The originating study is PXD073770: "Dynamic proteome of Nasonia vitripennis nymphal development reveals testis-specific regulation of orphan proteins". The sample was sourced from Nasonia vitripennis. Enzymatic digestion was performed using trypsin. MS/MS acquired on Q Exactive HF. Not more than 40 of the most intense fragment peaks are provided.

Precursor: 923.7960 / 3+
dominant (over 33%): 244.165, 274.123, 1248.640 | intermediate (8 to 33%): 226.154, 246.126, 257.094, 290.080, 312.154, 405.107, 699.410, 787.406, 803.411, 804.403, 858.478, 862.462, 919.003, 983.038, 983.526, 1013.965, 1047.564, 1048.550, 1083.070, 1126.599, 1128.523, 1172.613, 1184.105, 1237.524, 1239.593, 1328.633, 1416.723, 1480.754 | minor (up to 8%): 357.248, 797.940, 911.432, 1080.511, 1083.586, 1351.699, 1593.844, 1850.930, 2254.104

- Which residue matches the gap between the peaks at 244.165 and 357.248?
  The residue matching the gap of 113.083 is leucine or isoleucine (L/I), residue mass 113.084.

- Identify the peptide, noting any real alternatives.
  IC[+57.0215]EDSAEQLETDNTNRPLNVLIPK (0.99)

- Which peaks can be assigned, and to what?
  244.165 = y2 | 274.123 = b2 | 1248.640 = y22++ | 405.107 = internal C[+57.0215]ED | 1047.564 = y18++ | 1184.105 = y21++ | 1126.599 = y20++ | 246.126 = a2 | 983.038 = y17++ | 919.003 = y16++ | 1083.070 = y19++ | 290.080 = internal C[+57.0215]E | 226.154 = y2-H2O | 862.462 = y15++ | 1328.633 = y23++ | 357.248 = y3 | 797.940 = y14++

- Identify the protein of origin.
  Importin N-terminal domain-containing protein (A0A7M7GBH0), residues 155 to 178.

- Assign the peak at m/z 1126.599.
  That peak, m/z 1126.599, is y20++: the last 20 residues (SAEQLETDNTNRPLNVLIPK), charge 2+.

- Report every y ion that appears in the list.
  y2, y3, y14, y15, y16, y17, y18, y19, y20, y21, y22 and y23.